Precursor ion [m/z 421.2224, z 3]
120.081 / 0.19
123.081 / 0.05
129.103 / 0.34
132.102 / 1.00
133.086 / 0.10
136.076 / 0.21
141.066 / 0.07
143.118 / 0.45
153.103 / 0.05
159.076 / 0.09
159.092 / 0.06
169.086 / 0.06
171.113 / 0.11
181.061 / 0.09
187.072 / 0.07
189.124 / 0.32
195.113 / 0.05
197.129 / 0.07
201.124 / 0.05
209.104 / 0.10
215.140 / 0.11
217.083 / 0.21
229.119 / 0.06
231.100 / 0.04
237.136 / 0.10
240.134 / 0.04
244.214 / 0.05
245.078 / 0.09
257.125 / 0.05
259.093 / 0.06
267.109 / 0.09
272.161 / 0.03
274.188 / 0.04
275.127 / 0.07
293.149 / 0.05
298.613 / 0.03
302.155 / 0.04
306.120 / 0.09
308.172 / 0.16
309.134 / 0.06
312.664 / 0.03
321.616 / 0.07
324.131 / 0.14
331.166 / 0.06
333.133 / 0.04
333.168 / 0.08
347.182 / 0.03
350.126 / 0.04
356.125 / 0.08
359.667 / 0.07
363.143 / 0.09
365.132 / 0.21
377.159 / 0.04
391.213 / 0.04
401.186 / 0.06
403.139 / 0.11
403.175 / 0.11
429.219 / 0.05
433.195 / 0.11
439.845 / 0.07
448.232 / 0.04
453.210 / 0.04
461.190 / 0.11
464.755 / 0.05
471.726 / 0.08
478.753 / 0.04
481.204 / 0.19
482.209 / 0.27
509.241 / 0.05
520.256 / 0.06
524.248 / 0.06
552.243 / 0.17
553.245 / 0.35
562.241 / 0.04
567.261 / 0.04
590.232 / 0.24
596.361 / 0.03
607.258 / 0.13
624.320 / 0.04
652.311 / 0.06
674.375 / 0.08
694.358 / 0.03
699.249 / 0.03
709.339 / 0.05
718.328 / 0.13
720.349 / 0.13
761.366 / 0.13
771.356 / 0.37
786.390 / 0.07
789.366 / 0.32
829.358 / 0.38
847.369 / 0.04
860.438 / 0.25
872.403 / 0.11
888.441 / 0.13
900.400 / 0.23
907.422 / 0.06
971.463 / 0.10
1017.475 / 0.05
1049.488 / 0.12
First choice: GEHHEKAVELL
Probability correct: 99%
Formula: C55H88N16O18; Calculated mass: 1260.6463 Da; Precursor mass error: -0.7 ppm; Share of listed intensity explained: 30%; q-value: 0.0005
Ions assigned: y1 = 132.102; b2 = 187.072; b3 = 324.131; b4 = 461.190; b4(2+) = 231.100; b5 = 590.232; b6 = 718.328; b6(2+) = 359.667; b7 = 789.366; b8 = 888.441; b9 = 1017.475; b9(2+) = 509.241; b3-H2O = 306.120; b7-H2O = 771.356; a2 = 159.076; a4 = 433.195; a5 = 562.241; a7 = 761.366; a8 = 860.438

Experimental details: Taxon: Homo sapiens. Sample conditions: material: lung tumor tissue; clinical group: non-small cell lung carcinoma; extract: MHC class I immunoprecipitation (W6/32), eluted peptides. Proteolytic digestion was not part of the sample preparation. MS used: orbitrap.